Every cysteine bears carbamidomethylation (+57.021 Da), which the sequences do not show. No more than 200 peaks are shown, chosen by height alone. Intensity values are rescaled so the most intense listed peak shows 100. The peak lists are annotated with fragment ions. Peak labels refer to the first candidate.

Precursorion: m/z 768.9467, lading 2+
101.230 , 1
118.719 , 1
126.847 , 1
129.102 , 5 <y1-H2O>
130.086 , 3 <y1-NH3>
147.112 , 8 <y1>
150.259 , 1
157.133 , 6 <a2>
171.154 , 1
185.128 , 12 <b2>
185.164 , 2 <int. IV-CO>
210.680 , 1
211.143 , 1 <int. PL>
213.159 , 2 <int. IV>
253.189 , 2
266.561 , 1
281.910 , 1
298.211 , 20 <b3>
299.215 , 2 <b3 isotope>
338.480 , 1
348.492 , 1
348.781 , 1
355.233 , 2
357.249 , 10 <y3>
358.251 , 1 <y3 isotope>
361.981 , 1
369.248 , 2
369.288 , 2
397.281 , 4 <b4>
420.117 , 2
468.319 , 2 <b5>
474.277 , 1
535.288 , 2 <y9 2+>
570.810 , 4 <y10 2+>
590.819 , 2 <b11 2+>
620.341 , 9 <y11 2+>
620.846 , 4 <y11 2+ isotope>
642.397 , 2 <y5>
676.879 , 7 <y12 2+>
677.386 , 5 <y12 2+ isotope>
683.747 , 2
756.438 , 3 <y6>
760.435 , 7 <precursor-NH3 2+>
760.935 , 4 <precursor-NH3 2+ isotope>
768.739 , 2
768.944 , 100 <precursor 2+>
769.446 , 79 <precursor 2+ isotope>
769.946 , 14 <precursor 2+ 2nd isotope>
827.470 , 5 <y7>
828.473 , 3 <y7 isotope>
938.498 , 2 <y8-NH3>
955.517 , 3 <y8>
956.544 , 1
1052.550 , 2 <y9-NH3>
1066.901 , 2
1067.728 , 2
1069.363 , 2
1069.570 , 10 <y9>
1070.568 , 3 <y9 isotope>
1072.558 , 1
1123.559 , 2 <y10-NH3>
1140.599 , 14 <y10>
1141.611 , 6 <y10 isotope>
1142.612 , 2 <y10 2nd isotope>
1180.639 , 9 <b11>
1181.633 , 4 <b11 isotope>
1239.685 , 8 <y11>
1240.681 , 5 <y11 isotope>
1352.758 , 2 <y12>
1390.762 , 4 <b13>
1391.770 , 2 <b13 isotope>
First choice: ALIVANQANREPLK 99%
Formula: C67H117N21O20
Calculated monoisotopic mass: 1535.8784 Da
Precursor mass error: +0.3 ppm
Backbone bonds with an ion: 10 of 13
Protein: Small ribosomal subunit protein uS9c (AXG93_4012s1340, A0A176VLC2)
Residues whose order the peaks leave open: A1-L2, R10-E11, P12-L13

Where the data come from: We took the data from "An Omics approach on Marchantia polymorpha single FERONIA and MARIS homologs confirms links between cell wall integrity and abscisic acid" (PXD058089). The sample was prepared from Marchantia polymorpha. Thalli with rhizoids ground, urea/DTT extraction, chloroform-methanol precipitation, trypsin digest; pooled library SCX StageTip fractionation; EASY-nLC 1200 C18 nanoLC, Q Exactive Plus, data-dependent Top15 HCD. Sample details: run type: fraction series; material: thallus with rhizoids; pooled conditions: Tak-1, Tak-2, Mpfer-1, Mpmri-1; extract: strong cation exchange fractionation; fraction: SCX fraction 8. Protease: trypsin. Run on Q Exactive Plus, fragmented with HCD.